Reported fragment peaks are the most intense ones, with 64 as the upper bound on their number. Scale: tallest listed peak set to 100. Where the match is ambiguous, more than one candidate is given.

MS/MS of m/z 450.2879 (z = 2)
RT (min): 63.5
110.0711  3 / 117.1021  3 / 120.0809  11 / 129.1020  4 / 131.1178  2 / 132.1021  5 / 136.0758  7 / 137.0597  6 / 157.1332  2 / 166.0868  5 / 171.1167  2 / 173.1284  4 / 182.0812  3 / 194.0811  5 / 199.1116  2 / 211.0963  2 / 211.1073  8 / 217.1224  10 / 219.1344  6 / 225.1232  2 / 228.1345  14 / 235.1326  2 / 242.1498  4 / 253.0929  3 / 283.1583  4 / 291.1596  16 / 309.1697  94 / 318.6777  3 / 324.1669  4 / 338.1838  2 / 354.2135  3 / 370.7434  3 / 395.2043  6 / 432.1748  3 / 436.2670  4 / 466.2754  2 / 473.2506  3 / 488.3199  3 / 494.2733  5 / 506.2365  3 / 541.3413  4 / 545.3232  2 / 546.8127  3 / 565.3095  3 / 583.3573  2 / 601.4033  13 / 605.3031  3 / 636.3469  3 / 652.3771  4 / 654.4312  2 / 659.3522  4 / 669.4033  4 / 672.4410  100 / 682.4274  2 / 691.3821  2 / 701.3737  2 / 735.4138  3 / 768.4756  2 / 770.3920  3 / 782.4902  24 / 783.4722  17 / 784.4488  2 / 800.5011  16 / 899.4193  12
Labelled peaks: y1 +L at 132.1021, y4 +RTV at 488.3199, y5 +L at 601.4033, y6 +A at 672.4410, y7 +Q at 800.5011, b2 +VQ at 228.1345, b6 at 669.4033, b7 +V at 768.4756, y6-H2O at 654.4312, y7-H2O at 782.4902, y7-NH3 at 783.4722, b2-NH3 at 211.1073, b6-NH3 at 652.3771
Call: VQALRTVL (99%)
Calculated monoisotopic mass: 898.5600 Da; Precursor mass error: +1.4 ppm; Intensity explained: 42%; Backbone bonds with an ion: 6 of 7; Stretches of unproven order: R5-T6

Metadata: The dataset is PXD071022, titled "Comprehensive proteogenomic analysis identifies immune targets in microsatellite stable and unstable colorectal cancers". The analysed material came from Homo sapiens. Recorded for this sample: material: primary tumor tissue (colon); clinical group: colorectal adenocarcinoma; extract: HLA class I peptides (W6/32 immunoprecipitation). Peptides analyzed as is, no protease digest. The data come from Orbitrap Ascend.